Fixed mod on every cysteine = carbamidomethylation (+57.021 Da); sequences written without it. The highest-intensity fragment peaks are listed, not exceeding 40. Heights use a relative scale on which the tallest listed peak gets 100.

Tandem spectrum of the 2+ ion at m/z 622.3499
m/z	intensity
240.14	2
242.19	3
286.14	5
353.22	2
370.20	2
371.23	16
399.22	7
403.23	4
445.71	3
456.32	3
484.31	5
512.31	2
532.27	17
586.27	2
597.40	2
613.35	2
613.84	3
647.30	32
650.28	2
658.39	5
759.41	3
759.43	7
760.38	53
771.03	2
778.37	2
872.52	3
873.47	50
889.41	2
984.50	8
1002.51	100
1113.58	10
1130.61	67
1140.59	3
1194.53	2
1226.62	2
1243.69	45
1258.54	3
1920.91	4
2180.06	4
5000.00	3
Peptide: IKEILDELDR, 99%
Mods: none; Formula: C54H94N14O19; Theoretical neutral mass: 1242.6820 Da; Neutral mass: 1242.685 Da
Labelled peaks: 403.23 y3, 532.27 y4, 647.30 y5, 760.38 y6, 873.47 y7, 1002.51 y8, 1130.61 y9, 242.19 b2, 371.23 b3, 484.31 b4, 597.40 b5, 984.50 y8-H2O, 1113.58 y9-NH3, 353.22 b3-H2O, 456.32 a4, 613.35 precursor-H2O²⁺, 613.84 precursor-NH3²⁺, 1243.69 precursor

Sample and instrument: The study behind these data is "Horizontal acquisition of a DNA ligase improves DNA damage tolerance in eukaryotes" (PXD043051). The biological source of the sample is Adineta vaga. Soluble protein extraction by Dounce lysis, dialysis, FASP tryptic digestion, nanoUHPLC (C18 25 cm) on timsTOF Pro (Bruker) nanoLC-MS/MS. Recorded for this sample: material: whole animal soluble protein extract. Digestion: trypsin. Source instrument: timsTOF Pro.